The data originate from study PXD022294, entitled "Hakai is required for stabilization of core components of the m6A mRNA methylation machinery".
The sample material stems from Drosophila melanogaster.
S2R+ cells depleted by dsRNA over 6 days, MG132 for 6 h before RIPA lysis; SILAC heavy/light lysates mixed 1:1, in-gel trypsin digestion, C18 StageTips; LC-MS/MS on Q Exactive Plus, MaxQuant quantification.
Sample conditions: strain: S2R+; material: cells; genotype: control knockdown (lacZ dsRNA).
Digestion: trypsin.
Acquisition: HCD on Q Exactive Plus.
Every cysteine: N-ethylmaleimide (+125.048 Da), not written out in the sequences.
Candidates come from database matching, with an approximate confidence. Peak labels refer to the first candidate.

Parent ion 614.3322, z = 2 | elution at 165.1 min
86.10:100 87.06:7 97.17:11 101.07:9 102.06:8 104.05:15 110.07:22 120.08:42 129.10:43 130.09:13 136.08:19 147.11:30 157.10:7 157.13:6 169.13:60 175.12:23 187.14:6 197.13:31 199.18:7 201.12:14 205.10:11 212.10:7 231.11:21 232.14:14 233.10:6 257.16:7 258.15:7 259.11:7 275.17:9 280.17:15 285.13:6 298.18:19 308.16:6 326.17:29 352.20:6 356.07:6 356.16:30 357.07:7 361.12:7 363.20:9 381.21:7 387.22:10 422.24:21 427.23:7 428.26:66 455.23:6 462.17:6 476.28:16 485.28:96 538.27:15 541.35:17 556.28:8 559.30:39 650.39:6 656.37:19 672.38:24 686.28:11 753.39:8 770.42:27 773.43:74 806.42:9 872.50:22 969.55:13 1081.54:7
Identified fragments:
- 147.11: y1
- 275.17: y2
- 422.24: y3
- 559.30: y4
- 672.38: y5
- 773.43: y6
- 387.22: y6(2+)
- 872.50: y7
- 969.55: y8
- 485.28: y8(2+)
- 259.11: b2
- 356.16: b3
- 455.23: b4
- 556.28: b5
- 806.42: b7
- 1081.54: b9
- 129.10: y1-H2O
- 130.09: y1-NH3
- 257.16: y2-H2O
- 258.15: y2-NH3
- 476.28: y8-H2O(2+)
- 538.27: b5-H2O
- 231.11: a2
- 427.23: a4
- 169.13: int(PV-CO)
- 197.13: int(PV)
- 201.12: int(VT)
- 280.17: int(PVT-H2O)
- 285.13: int(HF)
- 298.18: int(PVT)
- 352.20: int(TIH)
- 86.10: Imm-L/I
- 101.07: Imm-Q
- 110.07: Imm-H
- 120.08: Imm-F
Interpretation: (pyro)-QFPVTIHFQK
Confidence: 0.99
PTMs: cyclisation to pyroglutamate on the N-terminus
Chemical formula: C60H86N14O14
Monoisotopic mass: 1226.6448 Da
Intensity explained: 69%
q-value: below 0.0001
Protein: Probable ATP-dependent RNA helicase kurz (kz, O46072)
Species: Drosophila melanogaster
Measured neutral mass: 1226.650 Da
Residues the ladder does not order: Q1-F2